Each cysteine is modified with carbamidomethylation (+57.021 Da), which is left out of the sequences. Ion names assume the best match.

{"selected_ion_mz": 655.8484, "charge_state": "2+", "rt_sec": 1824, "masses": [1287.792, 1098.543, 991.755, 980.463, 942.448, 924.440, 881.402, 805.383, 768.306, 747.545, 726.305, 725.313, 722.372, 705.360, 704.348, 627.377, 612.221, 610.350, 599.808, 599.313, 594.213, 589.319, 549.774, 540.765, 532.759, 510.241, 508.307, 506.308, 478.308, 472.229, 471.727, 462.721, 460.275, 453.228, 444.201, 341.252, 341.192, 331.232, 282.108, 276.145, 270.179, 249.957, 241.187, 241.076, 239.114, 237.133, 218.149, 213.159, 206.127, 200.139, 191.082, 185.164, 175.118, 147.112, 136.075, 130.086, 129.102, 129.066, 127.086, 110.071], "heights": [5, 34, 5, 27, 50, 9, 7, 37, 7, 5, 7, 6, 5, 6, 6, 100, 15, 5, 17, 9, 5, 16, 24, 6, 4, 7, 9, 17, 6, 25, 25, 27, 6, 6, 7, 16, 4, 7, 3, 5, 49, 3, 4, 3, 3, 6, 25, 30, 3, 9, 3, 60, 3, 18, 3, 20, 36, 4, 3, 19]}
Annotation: 147.112 = y1, 218.149 = y2, 331.232 = y3, 460.275 = y4, 589.319 = y5, 704.348 = y6, 805.383 = y7, 942.448 = y8, 471.727 = y8 2+, 1098.543 = y10, 549.774 = y10 2+, 599.313 = y11 2+, 213.159 = b2, 270.179 = b3, 506.308 = b5, 722.372 = b7, 980.463 = b9, 129.102 = y1-H2O, 130.086 = y1-NH3, 200.139 = y2-H2O, 924.440 = y8-H2O, 462.721 = y8-H2O 2+, 540.765 = y10-H2O 2+, 185.164 = a2, 478.308 = a5, 237.133 = internal VH, 239.114 = internal HT, 110.071 = Imm-H, 472.229 = y8 2+ isotope
Putative peptide: IVGVHTDEEIAK
Assignment confidence: secure
Runners-up: n/a
Mods: none
Error: -4.2 ppm
Explained intensity: 69%
Protein match: Ethanolamine-phosphate cytidylyltransferase (PCYT2, Q99447)
Protein positions: 53-64
Protein's organism: Homo sapiens
Order not fixed by the main ion series: none

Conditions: The material is from Homo sapiens. Fragmentation: HCD.